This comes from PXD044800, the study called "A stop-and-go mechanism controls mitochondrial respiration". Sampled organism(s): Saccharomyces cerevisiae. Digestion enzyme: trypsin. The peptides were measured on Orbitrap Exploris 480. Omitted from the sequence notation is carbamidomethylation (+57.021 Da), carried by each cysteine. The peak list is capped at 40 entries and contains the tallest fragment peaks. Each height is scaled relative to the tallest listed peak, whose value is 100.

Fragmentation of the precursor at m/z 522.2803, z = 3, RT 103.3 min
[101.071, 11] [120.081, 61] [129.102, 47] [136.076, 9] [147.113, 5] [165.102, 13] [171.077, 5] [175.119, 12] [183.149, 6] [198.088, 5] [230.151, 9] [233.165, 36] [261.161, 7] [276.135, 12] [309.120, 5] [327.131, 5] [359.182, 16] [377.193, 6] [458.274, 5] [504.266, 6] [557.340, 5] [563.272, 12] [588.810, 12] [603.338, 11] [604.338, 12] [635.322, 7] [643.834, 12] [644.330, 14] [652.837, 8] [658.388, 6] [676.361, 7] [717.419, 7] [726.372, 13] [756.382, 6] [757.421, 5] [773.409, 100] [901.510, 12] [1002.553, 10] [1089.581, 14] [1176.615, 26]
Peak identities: 101.071 is imm. Q; 120.081 is imm. F; 175.119 is y1; 230.151 is int(TK); 233.165 is a2; 261.161 is b2; 276.135 is int(FQ); 359.182 is y2-H2O; 377.193 is y2; 563.272 is b5; 588.810 is y9(2+); 643.834 is y10-H2O(2+); 644.330 is y10-NH3(2+); 652.837 is y10(2+); 676.361 is y4; 726.372 is y11(2+); 756.382 is y5-NH3; 773.409 is y5; 901.510 is y6; 1002.553 is b9; 1089.581 is y8; 1176.615 is y9
Leading candidate: IFQSSTKPLWW[Oxidation]R
Probability correct: 90%
PTMs: oxidation on W11
Elemental formula: C75H109N19O18
Calculated monoisotopic mass: 1563.8198 Da
Precursor mass error: -0.5 ppm
Cleavages seen: 11 of 11
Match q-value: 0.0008
Source protein: Cytochrome c oxidase subunit 7, mitochondrial (COX7, P10174)
Protein positions: 11-22
Protein's organism: Saccharomyces cerevisiae
Precursor neutral mass: 1563.819 Da
Stretches of unproven order: none